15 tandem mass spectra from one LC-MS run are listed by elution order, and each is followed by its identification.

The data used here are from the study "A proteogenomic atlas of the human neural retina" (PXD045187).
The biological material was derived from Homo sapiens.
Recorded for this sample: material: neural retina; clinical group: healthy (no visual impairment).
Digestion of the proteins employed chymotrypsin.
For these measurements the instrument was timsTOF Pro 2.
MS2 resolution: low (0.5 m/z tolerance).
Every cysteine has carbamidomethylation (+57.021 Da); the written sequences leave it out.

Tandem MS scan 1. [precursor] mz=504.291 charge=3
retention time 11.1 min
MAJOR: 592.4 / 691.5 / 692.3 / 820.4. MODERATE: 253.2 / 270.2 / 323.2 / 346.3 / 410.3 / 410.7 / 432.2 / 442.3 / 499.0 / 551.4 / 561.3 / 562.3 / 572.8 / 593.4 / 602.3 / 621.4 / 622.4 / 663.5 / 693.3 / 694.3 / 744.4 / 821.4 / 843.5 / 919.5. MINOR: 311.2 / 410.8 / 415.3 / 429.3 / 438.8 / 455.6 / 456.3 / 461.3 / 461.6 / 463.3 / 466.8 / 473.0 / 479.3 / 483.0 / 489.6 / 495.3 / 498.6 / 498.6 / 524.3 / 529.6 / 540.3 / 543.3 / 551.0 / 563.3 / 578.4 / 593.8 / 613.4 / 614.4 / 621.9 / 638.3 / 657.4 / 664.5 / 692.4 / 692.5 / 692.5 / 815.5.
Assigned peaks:
432.2: y3 +QRE
561.3: y4 +E
692.3: y5 +M
820.4: y6 +K
919.5: y7 +V
524.3: y8++ +K
572.8: y9++ +P
621.4: y10++ +P
270.2: b2 +LR
592.4: b5 +PPK
691.5: b6 +V
346.3: b6++
410.3: b7++ +K
540.3: b9++ +ME
543.3: y4-H2O
253.2: b2-NH3
593.4: b5 isotope
821.4: y6 isotope
Sequence: LRPPKVKMEQRE - 90%

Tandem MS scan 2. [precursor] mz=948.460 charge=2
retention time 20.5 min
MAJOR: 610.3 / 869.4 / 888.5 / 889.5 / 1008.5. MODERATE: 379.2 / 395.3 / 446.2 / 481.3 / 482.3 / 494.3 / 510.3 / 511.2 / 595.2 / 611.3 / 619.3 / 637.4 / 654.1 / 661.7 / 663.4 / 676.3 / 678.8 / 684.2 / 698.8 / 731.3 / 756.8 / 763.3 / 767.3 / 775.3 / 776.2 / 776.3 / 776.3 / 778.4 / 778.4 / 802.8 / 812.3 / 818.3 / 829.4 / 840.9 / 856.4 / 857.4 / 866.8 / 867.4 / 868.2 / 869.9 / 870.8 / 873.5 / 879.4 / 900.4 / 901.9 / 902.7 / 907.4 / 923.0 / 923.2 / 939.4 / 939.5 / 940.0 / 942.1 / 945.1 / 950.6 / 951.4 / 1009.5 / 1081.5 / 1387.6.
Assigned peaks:
510.3: y5
888.5: y9
840.9: y17++
869.4: y18++ +G
481.3: b6
610.3: b7 +E
778.4: b9 +PA
879.4: b10 +T
1008.5: b11 +E
395.3: y4-H2O
939.4: parent-H2O++
611.3: b7 isotope
1009.5: b11 isotope
Sequence: SAGPPAEPATEPPPSPGHSL - 90%

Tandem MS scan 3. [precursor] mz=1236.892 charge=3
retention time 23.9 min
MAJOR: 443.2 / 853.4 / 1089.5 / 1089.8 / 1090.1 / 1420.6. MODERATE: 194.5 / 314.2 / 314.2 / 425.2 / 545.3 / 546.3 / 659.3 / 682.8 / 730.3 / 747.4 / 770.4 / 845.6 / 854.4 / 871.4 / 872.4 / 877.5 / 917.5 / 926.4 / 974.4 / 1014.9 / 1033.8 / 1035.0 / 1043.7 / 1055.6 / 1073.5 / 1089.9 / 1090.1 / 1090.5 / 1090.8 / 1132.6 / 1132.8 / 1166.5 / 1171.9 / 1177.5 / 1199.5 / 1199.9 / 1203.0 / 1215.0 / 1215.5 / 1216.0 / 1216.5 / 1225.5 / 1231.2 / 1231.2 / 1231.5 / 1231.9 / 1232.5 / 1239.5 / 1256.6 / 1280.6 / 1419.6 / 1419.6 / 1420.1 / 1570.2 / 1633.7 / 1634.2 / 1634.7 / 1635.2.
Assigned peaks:
545.3: y4
659.3: y5 +N
730.3: y6 +A
1215.0: y21++
1420.1: y25++
1633.7: y29++
1089.8: y29+++
1132.8: y30+++ +E
1199.5: y32+++ +TV
314.2: b3 +[Acetyl]-ATV
443.2: b4 +E
770.4: b7 +PET
871.4: b8 +T
1280.6: b12
425.2: b4-H2O
853.4: b8-H2O
1166.5: b11 or y20++
1203.0: b22-NH3++ or b22-H2O++
1231.2: parent-H2O+++
854.4: b8-H2O isotope
872.4: b8 isotope
Sequence: [Acetyl]-ATVEPETTPTPNPPTTEEEKTESNQEVANPEHY - 90%

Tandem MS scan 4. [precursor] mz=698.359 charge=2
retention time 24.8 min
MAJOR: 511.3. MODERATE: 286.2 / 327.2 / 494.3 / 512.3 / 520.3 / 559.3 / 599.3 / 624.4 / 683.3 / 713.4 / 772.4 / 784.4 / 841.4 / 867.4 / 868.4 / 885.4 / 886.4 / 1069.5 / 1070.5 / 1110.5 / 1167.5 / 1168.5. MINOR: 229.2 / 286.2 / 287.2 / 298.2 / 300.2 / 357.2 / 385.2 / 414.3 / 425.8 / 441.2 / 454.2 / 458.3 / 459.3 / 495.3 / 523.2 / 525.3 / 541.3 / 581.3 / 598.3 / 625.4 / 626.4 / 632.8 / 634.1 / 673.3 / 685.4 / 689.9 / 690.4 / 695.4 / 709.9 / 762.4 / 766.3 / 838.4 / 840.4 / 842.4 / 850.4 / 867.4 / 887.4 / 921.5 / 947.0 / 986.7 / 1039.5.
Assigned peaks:
229.2: y2 +PL
286.2: y3 +G
414.3: y4 +Q
511.3: y5 +P
598.3: y6 +S
685.4: y7 +S
772.4: y8 +S
1069.5: y11 +PAE
1168.5: y12 +V
327.2: b3 +QVV
495.3: b5 +PA
624.4: b6 +E
885.4: b9 +SSS
1110.5: b11 +PQ
1167.5: b12 +G
494.3: y5-NH3
581.3: y6-NH3
867.4: b9-H2O
512.3: y5 isotope
625.4: b6 isotope
886.4: b9 isotope
1070.5: y11 isotope
Sequence: QVVPAESSSPQGPL - 99%

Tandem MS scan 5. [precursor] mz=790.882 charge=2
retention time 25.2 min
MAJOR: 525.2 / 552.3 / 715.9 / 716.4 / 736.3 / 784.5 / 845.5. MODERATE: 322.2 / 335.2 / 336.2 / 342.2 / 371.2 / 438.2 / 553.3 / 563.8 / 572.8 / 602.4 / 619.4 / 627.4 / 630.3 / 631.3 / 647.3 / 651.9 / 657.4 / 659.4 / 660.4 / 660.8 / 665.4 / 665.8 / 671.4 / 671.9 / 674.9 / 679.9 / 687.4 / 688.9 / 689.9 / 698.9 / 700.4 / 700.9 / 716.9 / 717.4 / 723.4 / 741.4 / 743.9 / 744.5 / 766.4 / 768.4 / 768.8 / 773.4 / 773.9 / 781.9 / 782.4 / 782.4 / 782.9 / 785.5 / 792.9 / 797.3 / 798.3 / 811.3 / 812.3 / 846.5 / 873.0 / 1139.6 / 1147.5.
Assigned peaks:
552.3: y5
736.3: y7 +PS
322.2: b3 +AHL
619.4: b6 +LPS
716.4: b7 +P
845.5: b8 +E
563.8: b11++ +PSP
781.9: parent-H2O++
553.3: y5 isotope
846.5: b8 isotope
Sequence: AHLLPSPEPSPEGSY - 99%

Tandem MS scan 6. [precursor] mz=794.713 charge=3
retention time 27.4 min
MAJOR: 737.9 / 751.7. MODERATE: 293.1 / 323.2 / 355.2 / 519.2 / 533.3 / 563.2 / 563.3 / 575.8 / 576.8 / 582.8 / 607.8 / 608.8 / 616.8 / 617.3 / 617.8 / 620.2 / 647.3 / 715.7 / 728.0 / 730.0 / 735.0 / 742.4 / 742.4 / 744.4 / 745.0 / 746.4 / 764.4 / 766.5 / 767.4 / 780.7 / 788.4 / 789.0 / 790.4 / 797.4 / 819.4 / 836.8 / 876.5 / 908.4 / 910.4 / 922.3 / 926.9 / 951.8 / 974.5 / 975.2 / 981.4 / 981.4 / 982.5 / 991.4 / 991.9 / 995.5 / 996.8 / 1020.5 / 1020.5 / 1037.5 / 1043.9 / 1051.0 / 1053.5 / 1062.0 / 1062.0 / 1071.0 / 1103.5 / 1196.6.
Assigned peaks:
533.3: y5
908.4: y8 +DM[Oxidation]L
1037.5: y9 +E
519.2: y9++
575.8: y10++ +L
991.4: y17++
1071.0: y19++ +TG
974.5: b9
1103.5: b10 +E
616.8: b11++ +E
737.9: b13++ +LE
1062.0: b19++
742.4: b7-NH3
1020.5: y9-NH3 or y18++
789.0: parent-H2O+++
Sequence: EITGRTTTNEELEDM[Oxidation]LESGKL - 99%

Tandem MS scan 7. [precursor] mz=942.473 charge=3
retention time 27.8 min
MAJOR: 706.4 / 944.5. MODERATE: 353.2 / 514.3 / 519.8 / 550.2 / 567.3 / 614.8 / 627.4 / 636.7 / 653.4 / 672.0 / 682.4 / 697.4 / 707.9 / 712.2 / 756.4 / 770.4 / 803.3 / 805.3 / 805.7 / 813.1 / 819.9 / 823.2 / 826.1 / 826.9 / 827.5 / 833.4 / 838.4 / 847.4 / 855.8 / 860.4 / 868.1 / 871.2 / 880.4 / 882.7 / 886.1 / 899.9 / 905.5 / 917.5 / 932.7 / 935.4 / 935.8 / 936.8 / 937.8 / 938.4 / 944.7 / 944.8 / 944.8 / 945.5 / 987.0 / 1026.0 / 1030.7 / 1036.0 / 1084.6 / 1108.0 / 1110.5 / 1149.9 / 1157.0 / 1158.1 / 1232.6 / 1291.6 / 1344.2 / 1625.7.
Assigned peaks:
514.3: y4
627.4: y5 +L
756.4: y6 +E
1084.6: y10
707.9: y13++ +QMA
706.4: b12++
770.4: b13++ +Q
899.9: b16++ +MAG
1157.0: b21++
855.8: b23+++ +PR
697.4: b12-H2O++
Sequence: RLPKNETDESQIQMAGGDVELPREL - 90%

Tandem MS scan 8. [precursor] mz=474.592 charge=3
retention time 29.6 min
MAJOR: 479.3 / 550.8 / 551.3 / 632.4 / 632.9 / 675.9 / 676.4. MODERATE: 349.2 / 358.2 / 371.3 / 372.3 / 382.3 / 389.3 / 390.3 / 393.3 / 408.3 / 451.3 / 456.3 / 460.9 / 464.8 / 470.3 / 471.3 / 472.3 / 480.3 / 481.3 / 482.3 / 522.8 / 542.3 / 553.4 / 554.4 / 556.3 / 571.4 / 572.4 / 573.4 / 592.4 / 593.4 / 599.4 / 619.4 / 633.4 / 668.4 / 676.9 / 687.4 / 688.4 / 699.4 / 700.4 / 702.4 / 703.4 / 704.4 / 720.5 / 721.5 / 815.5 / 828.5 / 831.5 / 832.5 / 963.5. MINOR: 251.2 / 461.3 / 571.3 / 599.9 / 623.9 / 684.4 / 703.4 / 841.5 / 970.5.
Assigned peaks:
389.3: y3 +EKL
687.4: y6 +NAI
815.5: y7 +K
408.3: y7++
464.8: y8++ +L
550.8: y10++ +GD
632.4: y11++ +Y
675.9: y12++ +S
460.9: b9++
371.3: y3-H2O
556.3: y5-NH3
688.4: y6 isotope
Sequence: ASYGDLKNAIEKL - 99%

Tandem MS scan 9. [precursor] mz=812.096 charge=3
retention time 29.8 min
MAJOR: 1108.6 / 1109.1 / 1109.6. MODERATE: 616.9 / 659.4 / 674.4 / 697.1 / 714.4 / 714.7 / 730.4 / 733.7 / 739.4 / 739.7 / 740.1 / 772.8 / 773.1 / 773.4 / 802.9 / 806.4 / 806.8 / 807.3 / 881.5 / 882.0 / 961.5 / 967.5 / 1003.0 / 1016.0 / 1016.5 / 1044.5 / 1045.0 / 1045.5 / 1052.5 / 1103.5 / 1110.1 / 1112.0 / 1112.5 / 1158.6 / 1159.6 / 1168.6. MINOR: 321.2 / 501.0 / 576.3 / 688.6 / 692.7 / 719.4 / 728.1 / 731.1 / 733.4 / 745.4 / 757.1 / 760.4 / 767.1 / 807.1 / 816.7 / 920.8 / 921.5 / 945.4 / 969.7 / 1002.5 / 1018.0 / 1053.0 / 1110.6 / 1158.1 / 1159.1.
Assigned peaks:
674.4: y6
961.5: y8 +MR
659.4: y11++ +DIQ
1018.0: y18++
1112.0: y20++ +ST
1168.6: y21++ +L
802.9: b15++
1044.5: b19++
1108.6: b20++ +Q
739.7: b20+++
1158.6: b21++ +V
920.8: b17-H2O++
806.4: parent-H2O+++
Sequence: VLSTPAHIQIGDIQMRPTEQVT - 99%

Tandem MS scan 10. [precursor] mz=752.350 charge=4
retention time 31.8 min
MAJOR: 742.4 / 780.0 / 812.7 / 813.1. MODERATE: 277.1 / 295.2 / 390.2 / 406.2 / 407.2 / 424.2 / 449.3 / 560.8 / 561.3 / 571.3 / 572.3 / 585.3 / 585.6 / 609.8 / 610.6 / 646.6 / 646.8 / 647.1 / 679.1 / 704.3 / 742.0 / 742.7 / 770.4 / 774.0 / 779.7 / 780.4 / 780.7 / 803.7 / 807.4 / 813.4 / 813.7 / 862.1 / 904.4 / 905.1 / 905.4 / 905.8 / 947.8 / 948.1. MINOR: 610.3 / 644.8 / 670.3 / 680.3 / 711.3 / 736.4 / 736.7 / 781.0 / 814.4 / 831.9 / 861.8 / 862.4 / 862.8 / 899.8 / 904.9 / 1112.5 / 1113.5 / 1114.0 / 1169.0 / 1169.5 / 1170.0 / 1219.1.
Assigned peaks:
295.2: y2 +EF
424.2: y3 +E
571.3: y4 +F
670.3: y5 +V
390.2: b6++
560.8: b9++ +PED
644.8: b11++ +PA
704.3: b18+++
1112.5: b19++ +N
742.4: b19+++
1169.0: b20++ +L
780.0: b20+++
813.1: b21+++ +V
862.1: b22+++ +F
905.1: b23+++ +E
948.1: b24+++ +E
406.2: y3-H2O
407.2: y3-H2O isotope
572.3: y4 isotope
Sequence: RLM[Oxidation]HPQPEDPAKESYQDANLVFEEF - 98%

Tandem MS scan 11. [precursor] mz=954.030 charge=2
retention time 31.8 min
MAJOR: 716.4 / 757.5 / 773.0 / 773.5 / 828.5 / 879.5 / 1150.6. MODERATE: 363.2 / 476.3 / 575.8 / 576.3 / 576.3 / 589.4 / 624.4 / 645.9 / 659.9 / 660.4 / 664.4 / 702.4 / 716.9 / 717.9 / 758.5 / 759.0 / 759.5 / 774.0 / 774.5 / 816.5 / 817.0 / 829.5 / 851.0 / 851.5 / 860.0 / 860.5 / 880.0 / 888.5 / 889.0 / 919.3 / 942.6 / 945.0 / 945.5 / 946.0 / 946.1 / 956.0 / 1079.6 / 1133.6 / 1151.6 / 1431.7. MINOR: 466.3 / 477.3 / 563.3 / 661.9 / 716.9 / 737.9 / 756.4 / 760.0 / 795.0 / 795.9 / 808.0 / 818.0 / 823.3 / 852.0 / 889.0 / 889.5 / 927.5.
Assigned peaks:
363.2: y4
476.3: y5 +I
589.4: y6 +L
660.4: y7 +A
757.5: y8 +P
828.5: y9 +A
664.4: b6
1079.6: b10
1150.6: b11 +A
575.8: b11++
624.4: b12++ +P
659.9: b13++ +A
1431.7: b14 +L
716.4: b14++
773.0: b15++ +I
816.5: b16++ +S
860.0: b17++ +S
888.5: b18++ +G
1133.6: b11-NH3
945.0: parent-H2O++
758.5: y8 isotope
829.5: y9 isotope
1151.6: b11 isotope
Sequence: KAVDHINSTIAPALISSGL - 99%

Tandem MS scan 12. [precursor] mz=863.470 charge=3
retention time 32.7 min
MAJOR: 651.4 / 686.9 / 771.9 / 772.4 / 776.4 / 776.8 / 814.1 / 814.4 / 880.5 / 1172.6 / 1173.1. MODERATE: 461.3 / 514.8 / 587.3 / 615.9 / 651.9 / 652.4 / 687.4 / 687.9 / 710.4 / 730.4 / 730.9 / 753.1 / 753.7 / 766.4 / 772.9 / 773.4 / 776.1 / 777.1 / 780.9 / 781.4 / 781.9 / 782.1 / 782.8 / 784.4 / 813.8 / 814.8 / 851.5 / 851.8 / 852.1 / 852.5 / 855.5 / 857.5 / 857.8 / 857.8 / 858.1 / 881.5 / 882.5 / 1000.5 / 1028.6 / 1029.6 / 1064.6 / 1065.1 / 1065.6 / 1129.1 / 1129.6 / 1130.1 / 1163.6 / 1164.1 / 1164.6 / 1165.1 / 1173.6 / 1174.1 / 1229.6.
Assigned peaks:
461.3: y4
1028.6: y9
514.8: y9++
1129.6: y10 +T
880.5: b7
587.3: b10++ +PPV
615.9: b11++ +G
651.4: b12++ +A
686.9: b13++ +A
730.4: b14++ +S
780.9: b15++ +T
1000.5: b19++
1064.6: b20++ +Q
1129.1: b21++ +E
1172.6: b22++ +S
1229.6: b23++ +L
852.5: a7
857.5: parent-H2O+++
881.5: b7 isotope
Sequence: FSRVQVYPPVGAASTPTKLQESLL - 99%

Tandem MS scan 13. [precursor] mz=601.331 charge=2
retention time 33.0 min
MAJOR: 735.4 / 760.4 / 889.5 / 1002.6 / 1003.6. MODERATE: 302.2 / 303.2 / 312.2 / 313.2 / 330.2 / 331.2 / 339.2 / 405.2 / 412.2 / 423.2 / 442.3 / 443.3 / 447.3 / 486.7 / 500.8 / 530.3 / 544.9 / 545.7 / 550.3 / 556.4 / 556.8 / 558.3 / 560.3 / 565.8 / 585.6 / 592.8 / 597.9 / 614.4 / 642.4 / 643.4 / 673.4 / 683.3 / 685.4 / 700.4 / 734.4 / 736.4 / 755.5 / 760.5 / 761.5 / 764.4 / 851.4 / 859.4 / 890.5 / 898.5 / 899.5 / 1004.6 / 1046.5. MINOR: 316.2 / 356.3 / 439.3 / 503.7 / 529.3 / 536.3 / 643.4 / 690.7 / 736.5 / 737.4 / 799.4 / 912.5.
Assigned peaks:
447.3: y3 +NKW
560.3: y4 +I
673.4: y5 +L
760.4: y6 +S
889.5: y7 +E
1002.6: y8 +L
565.8: y9++ +Q
313.2: b3 +AQL
442.3: b4 +E
529.3: b5 +S
642.4: b6 +L
755.5: b7 +I
316.2: y2-NH3
890.5: y7 isotope
1003.6: y8 isotope
Sequence: AQLESLINKW - 99%

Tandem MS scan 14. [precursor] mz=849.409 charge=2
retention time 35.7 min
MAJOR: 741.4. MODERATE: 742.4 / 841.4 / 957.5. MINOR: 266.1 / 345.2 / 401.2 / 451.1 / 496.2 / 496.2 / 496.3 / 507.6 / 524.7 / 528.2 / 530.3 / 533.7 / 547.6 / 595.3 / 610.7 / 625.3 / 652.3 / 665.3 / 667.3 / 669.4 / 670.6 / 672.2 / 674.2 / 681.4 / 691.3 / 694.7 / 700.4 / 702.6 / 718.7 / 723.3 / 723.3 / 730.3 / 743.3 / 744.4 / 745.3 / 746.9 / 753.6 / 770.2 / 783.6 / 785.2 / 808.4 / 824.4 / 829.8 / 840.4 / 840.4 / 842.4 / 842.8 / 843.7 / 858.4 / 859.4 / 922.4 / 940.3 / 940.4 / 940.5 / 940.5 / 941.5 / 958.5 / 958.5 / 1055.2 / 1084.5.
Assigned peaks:
401.2: y4
530.3: y5 +E
741.4: y8 +PGG
1084.5: y11 +MLV
745.3: b7
858.4: b8 +L
957.5: b9 +V
723.3: y8-H2O
496.2: b5-NH3
841.4: b8-NH3
940.4: b9-NH3
742.4: y8 isotope
842.4: b8-NH3 isotope
958.5: b9 isotope
Sequence: NGNNITMLVPGGEGPEV - 90%

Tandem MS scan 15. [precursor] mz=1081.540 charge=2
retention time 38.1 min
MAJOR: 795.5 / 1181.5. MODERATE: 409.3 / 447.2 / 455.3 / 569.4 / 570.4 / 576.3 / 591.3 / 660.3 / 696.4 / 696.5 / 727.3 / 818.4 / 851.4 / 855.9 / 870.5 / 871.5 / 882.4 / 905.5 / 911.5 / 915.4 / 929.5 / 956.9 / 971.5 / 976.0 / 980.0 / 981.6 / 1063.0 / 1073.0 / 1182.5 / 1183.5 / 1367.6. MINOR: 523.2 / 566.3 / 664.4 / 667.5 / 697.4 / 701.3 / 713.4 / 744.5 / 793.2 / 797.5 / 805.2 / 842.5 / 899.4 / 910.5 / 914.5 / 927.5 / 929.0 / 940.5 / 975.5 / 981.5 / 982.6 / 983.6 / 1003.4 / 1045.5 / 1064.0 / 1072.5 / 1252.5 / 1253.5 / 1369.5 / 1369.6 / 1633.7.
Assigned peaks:
591.3: y4
882.4: y6 +YQ
1181.5: y9 +PSD
1252.5: y10 +A
1367.6: y11 +D
976.0: y16++
455.3: b4
696.4: b6 +LQ
795.5: b7 +V
910.5: b8 +D
981.6: b9 +A
929.0: b16++
701.3: y5-H2O
1072.5: parent-H2O++
982.6: b9 isotope
1182.5: y9 isotope
1253.5: y10 isotope
Sequence: VIELLQVDAPSDYQRETW - 99%